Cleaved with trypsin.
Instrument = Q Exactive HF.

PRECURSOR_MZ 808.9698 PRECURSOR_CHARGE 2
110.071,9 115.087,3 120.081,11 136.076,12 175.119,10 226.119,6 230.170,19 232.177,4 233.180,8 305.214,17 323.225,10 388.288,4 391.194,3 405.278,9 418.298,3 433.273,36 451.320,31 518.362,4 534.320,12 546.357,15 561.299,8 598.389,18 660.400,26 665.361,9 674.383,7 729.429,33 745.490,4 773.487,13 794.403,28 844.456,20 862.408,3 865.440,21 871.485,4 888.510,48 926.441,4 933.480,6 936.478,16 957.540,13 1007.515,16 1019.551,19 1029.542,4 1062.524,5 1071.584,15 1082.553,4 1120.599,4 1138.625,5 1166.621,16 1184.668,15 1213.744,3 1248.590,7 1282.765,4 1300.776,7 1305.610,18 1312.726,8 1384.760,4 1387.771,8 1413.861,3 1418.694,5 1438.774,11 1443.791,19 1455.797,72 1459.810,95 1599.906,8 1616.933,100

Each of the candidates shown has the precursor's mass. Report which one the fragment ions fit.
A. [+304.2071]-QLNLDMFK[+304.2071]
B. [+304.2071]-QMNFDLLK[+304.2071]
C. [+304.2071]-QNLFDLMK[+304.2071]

The answer is A, [+304.2071]-QLNLDMFK[+304.2071].

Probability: 0.99
Ion assignments: 120.081: imm F; 305.214: intact tag; 405.278: a1; 433.273: b1; 451.320: y1; 518.362: a2; 546.357: b2; 598.389: y2; 660.400: b3; 729.429: y3; 745.490: a4; 773.487: b4; 844.456: y4; 871.485: b5-NH3; 888.510: b5; 957.540: y5; 1019.551: b6; 1071.584: y6; 1138.625: a7; 1166.621: b7; 1184.668: y7; 1616.933: prec